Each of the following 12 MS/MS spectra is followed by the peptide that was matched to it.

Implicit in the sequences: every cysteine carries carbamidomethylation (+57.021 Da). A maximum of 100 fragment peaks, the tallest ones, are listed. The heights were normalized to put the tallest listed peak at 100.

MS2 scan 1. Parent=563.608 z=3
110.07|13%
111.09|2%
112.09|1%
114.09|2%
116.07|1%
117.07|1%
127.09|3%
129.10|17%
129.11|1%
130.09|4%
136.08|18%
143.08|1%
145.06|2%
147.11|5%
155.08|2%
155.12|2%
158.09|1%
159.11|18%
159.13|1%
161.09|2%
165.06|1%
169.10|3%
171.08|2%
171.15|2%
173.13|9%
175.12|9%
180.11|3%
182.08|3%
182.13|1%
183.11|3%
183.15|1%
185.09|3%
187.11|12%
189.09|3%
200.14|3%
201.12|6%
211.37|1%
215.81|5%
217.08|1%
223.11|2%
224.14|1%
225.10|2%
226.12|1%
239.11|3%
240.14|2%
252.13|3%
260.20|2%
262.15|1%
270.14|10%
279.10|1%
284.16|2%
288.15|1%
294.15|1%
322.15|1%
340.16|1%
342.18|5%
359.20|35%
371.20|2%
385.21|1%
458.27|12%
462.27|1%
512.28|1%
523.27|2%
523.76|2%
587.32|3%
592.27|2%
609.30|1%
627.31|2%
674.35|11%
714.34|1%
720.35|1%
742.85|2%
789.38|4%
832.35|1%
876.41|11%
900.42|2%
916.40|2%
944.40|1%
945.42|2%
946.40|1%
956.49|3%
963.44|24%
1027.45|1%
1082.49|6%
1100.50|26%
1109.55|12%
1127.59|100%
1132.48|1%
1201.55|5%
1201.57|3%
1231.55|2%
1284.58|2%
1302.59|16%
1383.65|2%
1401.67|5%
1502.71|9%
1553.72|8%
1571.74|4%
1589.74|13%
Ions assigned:
359.20  y3
1100.50  y10
963.44  y9
159.11  a2
1302.59  y12
110.07  H immonium
1589.74  y15
458.27  y4
187.11  b2
674.35  y6
876.41  y8
270.14  b3-H2O
173.13  internal TV-CO
1502.71  y14
175.12  y1
1082.49  y10-H2O
201.12  internal TV
342.18  y3-NH3
1401.67  y13
1201.55  y11
789.38  y7
1571.74  y15-H2O
180.11  y3 2+
183.11  internal TV-H2O
239.11  internal TH
189.09  internal ST
169.10  b2-H2O
587.32  y5
185.09  internal PS
1284.58  y12-H2O
1231.55  b12
592.27  y11-H2O 2+
225.10  internal HS
742.85  y14-H2O 2+
284.16  internal VPS
945.42  y9-H2O
161.09  internal ST-CO
1383.65  y13-H2O
171.08  internal ST-H2O
158.09  y1-NH3
262.15  y2
340.16  internal TTH
288.15  b3
946.40  y9-NH3
112.09  R-NH3 immonium
322.15  internal TTH-H2O
129.11  R immonium
714.34  b14 2+
217.08  internal SE
Top hit: VSTVTTHSSDSEVPSR
Probability correct: 99%
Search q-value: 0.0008
Protein's organism: Mus musculus

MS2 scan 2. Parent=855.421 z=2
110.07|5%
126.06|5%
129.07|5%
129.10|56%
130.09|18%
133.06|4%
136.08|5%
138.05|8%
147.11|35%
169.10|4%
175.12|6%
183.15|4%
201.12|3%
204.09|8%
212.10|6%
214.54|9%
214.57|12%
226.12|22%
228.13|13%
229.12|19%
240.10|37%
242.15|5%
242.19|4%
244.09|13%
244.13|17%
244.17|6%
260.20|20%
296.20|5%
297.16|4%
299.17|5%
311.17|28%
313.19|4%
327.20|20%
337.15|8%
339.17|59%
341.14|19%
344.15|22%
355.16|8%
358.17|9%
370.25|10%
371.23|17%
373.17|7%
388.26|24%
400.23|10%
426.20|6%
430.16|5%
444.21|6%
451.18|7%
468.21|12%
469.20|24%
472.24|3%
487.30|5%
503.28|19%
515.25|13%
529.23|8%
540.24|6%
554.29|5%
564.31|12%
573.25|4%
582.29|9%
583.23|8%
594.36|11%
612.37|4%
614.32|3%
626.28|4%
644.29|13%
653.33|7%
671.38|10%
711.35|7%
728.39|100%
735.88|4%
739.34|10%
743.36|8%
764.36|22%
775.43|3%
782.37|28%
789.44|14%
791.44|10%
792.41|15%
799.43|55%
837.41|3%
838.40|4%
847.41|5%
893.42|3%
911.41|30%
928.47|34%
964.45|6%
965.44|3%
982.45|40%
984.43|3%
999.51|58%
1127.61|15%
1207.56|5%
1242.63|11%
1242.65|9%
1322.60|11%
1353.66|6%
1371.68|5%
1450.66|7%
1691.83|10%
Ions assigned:
728.39  y6
339.17  b3
999.51  y9
129.10  y1-H2O
799.43  y7
982.45  b9
240.10  b2
147.11  y1
928.47  y8
911.41  b8
782.37  b7
311.17  a3
469.20  internal PQDQ
388.26  y3
226.12  internal PQ
764.36  b7-H2O
344.15  internal VED
260.20  y2
341.14  internal PQD
503.28  y4
229.12  internal VE
130.09  y1-NH3
244.13  internal DK
371.23  y3-NH3
1127.61  y10
228.13  internal QV
244.09  internal QD
564.31  y10 2+
468.21  b4
1242.63  y11
1322.60  b12
370.25  y3-H2O
582.29  internal PQDQI
355.16  internal EDK-H2O
451.18  b4-NH3
373.17  internal EDK
444.21  internal EDKA
212.10  a2
1353.66  y12-H2O
1371.68  y12
242.15  internal QI
1207.56  b11
297.16  internal APQ
169.10  internal AP
735.88  y13 2+
242.19  y2-H2O
614.32  y5-NH3
472.24  internal VEDK
201.12  internal VE-CO
Top hit: [-17.0265]-QQVEDKAEAPQDQIK
Probability correct: 99%
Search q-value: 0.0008
Protein's organism: Mus musculus

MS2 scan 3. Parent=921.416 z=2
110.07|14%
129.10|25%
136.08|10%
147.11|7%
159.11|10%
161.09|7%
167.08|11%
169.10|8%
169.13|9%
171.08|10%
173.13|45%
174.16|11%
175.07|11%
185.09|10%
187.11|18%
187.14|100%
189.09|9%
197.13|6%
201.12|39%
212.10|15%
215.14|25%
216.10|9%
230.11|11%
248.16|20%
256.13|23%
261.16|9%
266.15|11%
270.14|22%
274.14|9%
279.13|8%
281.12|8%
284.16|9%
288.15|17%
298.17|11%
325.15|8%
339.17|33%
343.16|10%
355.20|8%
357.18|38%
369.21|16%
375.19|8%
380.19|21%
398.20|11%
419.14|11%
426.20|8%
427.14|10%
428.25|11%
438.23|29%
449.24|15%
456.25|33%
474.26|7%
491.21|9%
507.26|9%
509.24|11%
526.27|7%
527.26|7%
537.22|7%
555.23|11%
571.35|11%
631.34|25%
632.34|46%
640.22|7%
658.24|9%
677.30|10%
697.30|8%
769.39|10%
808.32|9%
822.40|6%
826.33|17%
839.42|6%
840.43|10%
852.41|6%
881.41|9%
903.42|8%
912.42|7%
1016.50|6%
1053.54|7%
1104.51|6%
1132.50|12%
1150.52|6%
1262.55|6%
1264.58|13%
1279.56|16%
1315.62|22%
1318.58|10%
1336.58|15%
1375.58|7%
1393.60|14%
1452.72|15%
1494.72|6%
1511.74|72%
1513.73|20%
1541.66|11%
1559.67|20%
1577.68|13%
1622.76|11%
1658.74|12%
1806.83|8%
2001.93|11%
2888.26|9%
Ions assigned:
187.14  a2
215.14  b2
1279.56  y10
1336.58  y11
110.07  H immonium
1393.60  y12
1132.50  y9
136.08  Y immonium
1318.58  y11-H2O
697.30  y12 2+
912.42  parent-H2O 2+
1375.58  y12-H2O
197.13  b2-H2O
Top hit: TLHPGGM[+15.9949]QEGGYFFER
Probability correct: 85%
Also possible: TLPHGGM[+15.9949]QEGGYFFER, probability 5%
Two adjacent residues could be the other way round.
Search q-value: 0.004
Protein's organism: Mus musculus

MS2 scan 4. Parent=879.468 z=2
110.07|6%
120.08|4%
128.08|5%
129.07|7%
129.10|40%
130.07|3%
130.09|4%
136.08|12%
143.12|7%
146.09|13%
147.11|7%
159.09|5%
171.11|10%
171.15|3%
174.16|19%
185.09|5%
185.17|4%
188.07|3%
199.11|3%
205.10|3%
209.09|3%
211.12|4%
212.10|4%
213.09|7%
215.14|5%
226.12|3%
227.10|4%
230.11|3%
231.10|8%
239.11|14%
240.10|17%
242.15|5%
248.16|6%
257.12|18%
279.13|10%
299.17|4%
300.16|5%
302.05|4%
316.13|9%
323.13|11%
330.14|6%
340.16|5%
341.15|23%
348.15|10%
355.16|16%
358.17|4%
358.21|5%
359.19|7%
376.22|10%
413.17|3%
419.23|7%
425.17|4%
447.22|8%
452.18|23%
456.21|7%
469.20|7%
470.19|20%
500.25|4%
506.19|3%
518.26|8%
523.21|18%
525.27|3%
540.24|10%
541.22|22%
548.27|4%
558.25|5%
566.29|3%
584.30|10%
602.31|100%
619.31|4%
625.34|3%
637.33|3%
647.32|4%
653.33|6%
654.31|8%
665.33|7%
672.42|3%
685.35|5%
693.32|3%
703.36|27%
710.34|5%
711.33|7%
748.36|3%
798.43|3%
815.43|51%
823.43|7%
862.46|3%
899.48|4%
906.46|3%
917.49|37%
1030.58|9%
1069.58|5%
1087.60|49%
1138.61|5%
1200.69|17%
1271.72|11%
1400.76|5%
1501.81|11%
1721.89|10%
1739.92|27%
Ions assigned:
602.31  y5
1087.60  y10
129.10  y1-H2O
917.49  y8
703.36  y6
341.15  b3-NH3
541.22  b5-NH3
470.19  b4-NH3
257.12  b2
240.10  b2-NH3
1200.69  y11
355.16  internal PEQ
239.11  b2-H2O
1501.81  y14
1271.72  y12
171.11  internal LG
584.30  y5-H2O
376.22  y3
540.24  b5-H2O
1030.58  y9
231.10  internal TE
654.31  b6-NH3
711.33  b7-NH3
456.21  internal TPEQ
143.12  internal LG-CO
147.11  y1
469.20  b4-H2O
823.43  b8-H2O
359.19  y3-NH3
213.09  internal TE-H2O
653.33  b6-H2O
248.16  y2
1400.76  y13
242.15  internal ALG
358.21  y3-H2O
215.14  internal IT
340.16  b3-H2O
710.34  b7-H2O
1138.61  b11-H2O
558.25  b5
1069.58  y10-H2O
685.35  y6-H2O
212.10  internal QT-H2O
358.17  b3
227.10  internal PE
130.09  y1-NH3
899.48  y8-H2O
230.11  internal QT
209.09  internal PE-H2O
798.43  y7-H2O
199.11  internal TP
Top hit: QQTEALGITLTPEQTK
Probability correct: 99%
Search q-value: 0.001
Protein's organism: Mus musculus

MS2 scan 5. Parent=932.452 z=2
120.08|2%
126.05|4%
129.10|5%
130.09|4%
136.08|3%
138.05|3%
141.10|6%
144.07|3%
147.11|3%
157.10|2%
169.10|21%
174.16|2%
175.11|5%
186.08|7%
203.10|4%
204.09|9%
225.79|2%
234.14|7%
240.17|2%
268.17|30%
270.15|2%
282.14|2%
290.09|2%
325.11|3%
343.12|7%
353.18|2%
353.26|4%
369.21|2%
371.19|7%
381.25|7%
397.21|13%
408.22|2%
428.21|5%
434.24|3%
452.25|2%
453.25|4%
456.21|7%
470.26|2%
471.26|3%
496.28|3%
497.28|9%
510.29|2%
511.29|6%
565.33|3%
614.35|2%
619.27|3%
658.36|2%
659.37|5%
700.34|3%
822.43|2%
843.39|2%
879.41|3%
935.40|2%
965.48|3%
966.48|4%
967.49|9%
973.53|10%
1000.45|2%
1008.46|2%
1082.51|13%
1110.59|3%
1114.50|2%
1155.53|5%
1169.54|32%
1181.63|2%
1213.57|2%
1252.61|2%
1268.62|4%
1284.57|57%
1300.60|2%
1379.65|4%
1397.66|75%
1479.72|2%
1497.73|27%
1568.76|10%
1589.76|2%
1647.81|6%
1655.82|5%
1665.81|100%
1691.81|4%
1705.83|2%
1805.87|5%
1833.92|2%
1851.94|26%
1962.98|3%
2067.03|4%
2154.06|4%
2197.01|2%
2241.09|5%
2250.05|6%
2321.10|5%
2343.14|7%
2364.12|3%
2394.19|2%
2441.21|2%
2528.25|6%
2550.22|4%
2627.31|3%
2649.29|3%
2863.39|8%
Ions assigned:
1397.66  y13
1284.57  b11
1169.54  y11
1568.76  b14-H2O
129.10  y1-H2O
1379.65  y13-H2O
130.09  y1-NH3
136.08  Y immonium
147.11  y1
120.08  F immonium
1300.60  y12
1213.57  b10
Top hit: RFYPMVCSTAAKSSMK
Probability correct: 90%
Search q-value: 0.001
Protein's organism: Mus musculus

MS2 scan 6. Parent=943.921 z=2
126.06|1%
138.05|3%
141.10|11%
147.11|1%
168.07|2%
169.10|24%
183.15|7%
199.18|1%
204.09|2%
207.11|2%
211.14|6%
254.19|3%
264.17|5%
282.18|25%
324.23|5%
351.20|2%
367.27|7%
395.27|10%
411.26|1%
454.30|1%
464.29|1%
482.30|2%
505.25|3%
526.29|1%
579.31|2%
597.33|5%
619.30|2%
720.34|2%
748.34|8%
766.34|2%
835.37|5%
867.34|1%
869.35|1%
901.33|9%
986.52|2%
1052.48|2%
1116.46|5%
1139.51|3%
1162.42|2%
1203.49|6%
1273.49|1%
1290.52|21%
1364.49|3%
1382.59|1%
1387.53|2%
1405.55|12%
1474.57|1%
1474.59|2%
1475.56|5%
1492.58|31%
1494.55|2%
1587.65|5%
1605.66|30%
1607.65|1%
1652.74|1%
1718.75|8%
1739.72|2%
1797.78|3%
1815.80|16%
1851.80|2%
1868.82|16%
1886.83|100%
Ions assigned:
1815.80  y15
835.37  y7
1797.78  y15-H2O
1052.48  b9
720.34  y6
619.30  y5
147.11  y1
Top hit: AM[+15.9949]AQQVFM[+15.9949]LDTQCSPK
Probability correct: 90%
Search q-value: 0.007
Protein's organism: Mus musculus

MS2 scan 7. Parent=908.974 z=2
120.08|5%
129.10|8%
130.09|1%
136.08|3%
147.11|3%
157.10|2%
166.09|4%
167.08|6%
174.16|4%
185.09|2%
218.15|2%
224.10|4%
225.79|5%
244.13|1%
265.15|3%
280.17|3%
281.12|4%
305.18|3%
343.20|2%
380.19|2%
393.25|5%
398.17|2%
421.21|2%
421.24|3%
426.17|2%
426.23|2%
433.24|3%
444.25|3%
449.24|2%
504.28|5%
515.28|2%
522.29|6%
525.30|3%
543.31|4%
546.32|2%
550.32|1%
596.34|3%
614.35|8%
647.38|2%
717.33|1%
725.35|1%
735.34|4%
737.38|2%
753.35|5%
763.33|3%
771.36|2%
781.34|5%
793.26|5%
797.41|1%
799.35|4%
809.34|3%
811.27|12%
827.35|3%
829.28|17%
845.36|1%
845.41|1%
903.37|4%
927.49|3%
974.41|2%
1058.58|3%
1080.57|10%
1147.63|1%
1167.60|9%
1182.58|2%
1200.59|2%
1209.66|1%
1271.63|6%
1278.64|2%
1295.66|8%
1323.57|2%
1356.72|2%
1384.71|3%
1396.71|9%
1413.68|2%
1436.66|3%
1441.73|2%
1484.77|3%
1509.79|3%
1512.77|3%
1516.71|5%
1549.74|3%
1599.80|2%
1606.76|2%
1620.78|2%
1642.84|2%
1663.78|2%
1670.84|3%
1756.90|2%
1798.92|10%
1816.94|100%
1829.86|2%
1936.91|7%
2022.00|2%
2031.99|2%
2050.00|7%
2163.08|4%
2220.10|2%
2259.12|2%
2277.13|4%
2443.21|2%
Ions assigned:
1816.94  parent
129.10  y1-H2O
543.31  y6-NH3
305.18  y3
1512.77  b15
147.11  y1
1670.84  b17
1484.77  a15
1441.73  b14
1599.80  b16
218.15  y2
1642.84  a17
244.13  b2
130.09  y1-NH3
Top hit: KDSAEDGDLGRLLAASAK
Probability correct: 90%
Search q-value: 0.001

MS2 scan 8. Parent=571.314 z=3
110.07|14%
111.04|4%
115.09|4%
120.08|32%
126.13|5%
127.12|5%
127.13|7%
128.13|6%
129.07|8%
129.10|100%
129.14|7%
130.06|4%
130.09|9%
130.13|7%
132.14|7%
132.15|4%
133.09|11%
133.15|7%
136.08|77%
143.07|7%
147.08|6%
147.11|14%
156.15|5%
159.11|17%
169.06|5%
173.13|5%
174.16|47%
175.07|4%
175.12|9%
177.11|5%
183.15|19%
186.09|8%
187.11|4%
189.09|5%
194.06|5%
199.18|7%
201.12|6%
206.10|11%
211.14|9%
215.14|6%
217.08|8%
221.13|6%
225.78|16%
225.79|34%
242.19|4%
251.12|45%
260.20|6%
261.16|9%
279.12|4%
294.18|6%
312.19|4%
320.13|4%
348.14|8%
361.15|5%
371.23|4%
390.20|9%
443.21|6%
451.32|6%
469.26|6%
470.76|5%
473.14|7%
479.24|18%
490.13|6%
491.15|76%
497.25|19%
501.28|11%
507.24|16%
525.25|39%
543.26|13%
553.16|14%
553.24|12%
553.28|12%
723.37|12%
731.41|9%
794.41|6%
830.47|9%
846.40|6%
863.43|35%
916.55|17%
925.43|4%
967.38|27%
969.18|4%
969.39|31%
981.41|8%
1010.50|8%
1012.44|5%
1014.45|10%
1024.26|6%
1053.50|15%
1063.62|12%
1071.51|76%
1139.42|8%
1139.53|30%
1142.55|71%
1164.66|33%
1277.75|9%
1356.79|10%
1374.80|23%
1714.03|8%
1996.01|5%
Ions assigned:
129.10  y1-H2O
136.08  Y immonium
1164.66  y11
120.08  F immonium
1374.80  y13
916.55  y9
147.11  y1
1063.62  y10
1356.79  y13-H2O
1277.75  y12
130.09  y1-NH3
260.20  y2
147.08  a2
242.19  y2-H2O
371.23  y3-H2O
320.13  b3-H2O
175.07  b2
Top hit: SSYPLTFGAGTKLELK
Probability correct: 99%
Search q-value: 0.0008

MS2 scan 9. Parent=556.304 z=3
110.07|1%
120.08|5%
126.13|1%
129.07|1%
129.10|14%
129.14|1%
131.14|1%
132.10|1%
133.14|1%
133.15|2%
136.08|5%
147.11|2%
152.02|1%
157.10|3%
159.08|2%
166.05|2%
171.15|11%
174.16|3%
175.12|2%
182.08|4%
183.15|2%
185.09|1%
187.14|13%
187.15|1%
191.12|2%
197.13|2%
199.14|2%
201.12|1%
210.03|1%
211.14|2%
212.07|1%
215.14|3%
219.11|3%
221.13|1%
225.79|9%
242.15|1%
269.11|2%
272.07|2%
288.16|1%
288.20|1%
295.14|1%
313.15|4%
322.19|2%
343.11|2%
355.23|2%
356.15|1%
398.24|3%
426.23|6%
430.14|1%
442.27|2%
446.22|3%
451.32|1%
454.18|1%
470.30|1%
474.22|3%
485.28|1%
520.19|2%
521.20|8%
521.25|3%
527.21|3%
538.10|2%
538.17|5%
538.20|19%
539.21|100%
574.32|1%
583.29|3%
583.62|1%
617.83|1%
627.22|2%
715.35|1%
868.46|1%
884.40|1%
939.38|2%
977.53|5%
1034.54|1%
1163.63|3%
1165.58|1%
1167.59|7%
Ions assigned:
129.10  y1-H2O
187.14  a2
120.08  F immonium
977.53  y9
215.14  b2
1163.63  y11
147.11  y1
197.13  b2-H2O
617.83  y12 2+
288.16  y3-NH3
Top hit: TLAFASVDLTNKTTGK
Probability correct: 90%
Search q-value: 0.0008
Protein's organism: Mus musculus

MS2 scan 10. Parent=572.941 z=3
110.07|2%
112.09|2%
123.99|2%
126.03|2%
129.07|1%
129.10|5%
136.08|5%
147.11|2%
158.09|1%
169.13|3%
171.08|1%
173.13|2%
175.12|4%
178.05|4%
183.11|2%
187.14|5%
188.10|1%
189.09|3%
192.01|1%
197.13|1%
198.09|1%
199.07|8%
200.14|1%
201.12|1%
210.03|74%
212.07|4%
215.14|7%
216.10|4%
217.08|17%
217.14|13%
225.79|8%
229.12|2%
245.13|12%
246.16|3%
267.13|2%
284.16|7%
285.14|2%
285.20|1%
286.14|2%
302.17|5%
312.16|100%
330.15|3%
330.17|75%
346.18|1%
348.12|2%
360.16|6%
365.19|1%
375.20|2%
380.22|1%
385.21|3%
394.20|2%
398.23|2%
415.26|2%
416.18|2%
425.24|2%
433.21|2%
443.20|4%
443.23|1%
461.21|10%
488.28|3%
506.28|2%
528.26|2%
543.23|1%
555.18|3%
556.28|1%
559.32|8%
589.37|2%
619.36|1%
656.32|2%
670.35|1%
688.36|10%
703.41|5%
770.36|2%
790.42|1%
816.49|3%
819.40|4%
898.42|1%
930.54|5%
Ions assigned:
688.36  y6
559.32  y5
136.08  Y immonium
819.40  y7
175.12  y1
246.16  y2
488.28  y4
656.32  b5
110.07  H immonium
112.09  R-NH3 immonium
770.36  b6
375.20  y3
528.26  b4
188.10  y3 2+
365.19  b3
670.35  y6-H2O
898.42  b7
158.09  y1-NH3
200.14  a2
Top hit: INHYQNQMEALEAR
Probability correct: 90%
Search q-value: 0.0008
Protein's organism: Mus musculus

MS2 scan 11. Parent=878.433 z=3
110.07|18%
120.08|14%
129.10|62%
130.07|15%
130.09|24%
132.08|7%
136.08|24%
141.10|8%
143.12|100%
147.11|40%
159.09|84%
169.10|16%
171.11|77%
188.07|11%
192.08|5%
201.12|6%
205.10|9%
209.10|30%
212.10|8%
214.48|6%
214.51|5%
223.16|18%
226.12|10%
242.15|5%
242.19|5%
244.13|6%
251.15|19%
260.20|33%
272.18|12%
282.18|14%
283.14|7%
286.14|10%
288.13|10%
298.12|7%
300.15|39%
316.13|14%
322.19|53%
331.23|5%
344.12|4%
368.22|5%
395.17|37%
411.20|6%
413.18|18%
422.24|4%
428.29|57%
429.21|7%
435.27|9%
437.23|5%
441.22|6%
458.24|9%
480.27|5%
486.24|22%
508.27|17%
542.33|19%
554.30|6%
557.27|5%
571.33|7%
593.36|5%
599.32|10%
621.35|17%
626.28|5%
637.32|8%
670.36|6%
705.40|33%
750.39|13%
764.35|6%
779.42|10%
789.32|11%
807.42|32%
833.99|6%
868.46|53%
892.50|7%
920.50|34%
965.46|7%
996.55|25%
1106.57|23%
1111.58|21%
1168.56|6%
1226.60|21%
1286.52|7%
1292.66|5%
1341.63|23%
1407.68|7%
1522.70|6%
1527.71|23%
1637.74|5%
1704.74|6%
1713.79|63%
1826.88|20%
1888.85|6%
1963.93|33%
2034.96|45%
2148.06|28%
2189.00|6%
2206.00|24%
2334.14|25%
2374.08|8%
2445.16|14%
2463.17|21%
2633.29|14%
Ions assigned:
143.12  a2
159.09  W immonium
171.11  b2
1713.79  y13
129.10  y1-H2O
428.29  y4
868.46  y7
322.19  internal LAH
2034.96  y16
147.11  y1
300.15  b3
920.50  b8
705.40  y6
1963.93  y15
260.20  y2
807.42  b7
209.10  internal AH
2148.06  y17
996.55  y8
2334.14  y18
130.09  y1-NH3
136.08  Y immonium
2206.00  b17
1341.63  y11
1106.57  b9
1527.71  y12
486.24  b4
2463.17  y19
1226.60  y10
1111.58  y9
1826.88  y14
251.15  internal HI
542.33  y5
223.16  internal HI-CO
110.07  H immonium
508.27  internal WLAH
169.10  internal PA
316.13  internal EW
2633.29  parent
282.18  internal PAL
2445.16  y19-H2O
779.42  a7
288.13  internal EW-CO
599.32  b5
435.27  internal LAHI
458.24  a4
141.10  internal PA-CO
212.10  internal NP
2374.08  b19
298.12  internal EW-H2O
1407.68  b11
892.50  a8
283.14  internal NPA
429.21  internal LEW
670.36  b6
764.35  y12 2+
244.13  internal DK
411.20  internal LEW-H2O
1522.70  b12
1292.66  b10
1637.74  b13
437.23  internal HIW
242.19  y2-H2O
331.23  y3
Top hit: GLEWLAHIWWDDDKYYNPALK
Probability correct: 99%
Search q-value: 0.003
Protein's organism: Mus musculus

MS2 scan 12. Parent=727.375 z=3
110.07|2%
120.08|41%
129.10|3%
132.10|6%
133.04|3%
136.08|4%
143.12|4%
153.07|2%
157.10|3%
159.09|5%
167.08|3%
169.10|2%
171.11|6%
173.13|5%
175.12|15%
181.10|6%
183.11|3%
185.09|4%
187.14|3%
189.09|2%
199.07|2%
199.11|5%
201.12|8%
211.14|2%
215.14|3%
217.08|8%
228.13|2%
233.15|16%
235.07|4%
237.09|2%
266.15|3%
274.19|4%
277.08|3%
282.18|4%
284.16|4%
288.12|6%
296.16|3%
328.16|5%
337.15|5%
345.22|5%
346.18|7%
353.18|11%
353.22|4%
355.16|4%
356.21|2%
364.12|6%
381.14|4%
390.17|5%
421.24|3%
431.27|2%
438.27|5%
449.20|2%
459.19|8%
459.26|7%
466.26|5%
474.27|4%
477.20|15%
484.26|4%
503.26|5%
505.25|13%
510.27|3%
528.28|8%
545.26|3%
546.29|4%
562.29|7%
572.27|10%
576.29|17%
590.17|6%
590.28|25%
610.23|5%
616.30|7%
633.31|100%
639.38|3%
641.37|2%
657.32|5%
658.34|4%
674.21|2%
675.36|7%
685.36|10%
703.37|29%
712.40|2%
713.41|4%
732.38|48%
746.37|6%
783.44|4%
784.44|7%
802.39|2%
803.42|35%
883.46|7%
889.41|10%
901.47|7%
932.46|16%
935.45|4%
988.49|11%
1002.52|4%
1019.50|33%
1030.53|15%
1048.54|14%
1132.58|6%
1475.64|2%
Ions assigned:
633.31  y6
732.38  y7
120.08  F immonium
803.42  y8
1019.50  y10
703.37  b6
590.28  b5
576.29  y5
932.46  y9
1030.53  b9-H2O
477.20  b4
175.12  y1
1048.54  b9
505.25  y4
572.27  b5-H2O
685.36  b6-H2O
459.19  b4-H2O
217.08  internal SE
201.12  b2
883.46  b8-H2O
901.47  b8
346.18  internal PTF
459.26  internal LPTF
562.29  a5
171.11  internal AV
1132.58  y11
288.12  internal SEA
364.12  internal SM[+15.9949]E
181.10  internal PT-H2O
328.16  internal PTF-H2O
390.17  internal M[+15.9949]EL
345.22  y3
173.13  a2
199.11  internal PT
143.12  internal AV-CO
274.19  y2
235.07  internal SM[+15.9949]
284.16  b3-CH4SO
546.29  internal PTFLS
277.08  internal M[+15.9949]E
133.04  C(cam) immonium
157.10  internal VG
183.11  b2-H2O
129.10  internal VG-CO
199.07  internal SE-H2O
189.09  internal SE-CO
211.14  internal LP
228.13  internal AVG
Top hit: LSM[+15.9949]ELLPTFLSEAVGACAVR
Probability correct: 99%
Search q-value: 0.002
Protein's organism: Mus musculus

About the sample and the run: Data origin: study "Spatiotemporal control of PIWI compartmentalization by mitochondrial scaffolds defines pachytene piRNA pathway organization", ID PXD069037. The material is from Mus musculus. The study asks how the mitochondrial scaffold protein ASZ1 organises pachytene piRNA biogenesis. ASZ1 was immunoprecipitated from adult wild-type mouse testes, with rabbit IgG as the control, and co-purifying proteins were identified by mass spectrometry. Proteins were proteolysed with trypsin. Instrument for these spectra: Q Exactive. Charge deconvolution was applied to those fragments whose charge was readable.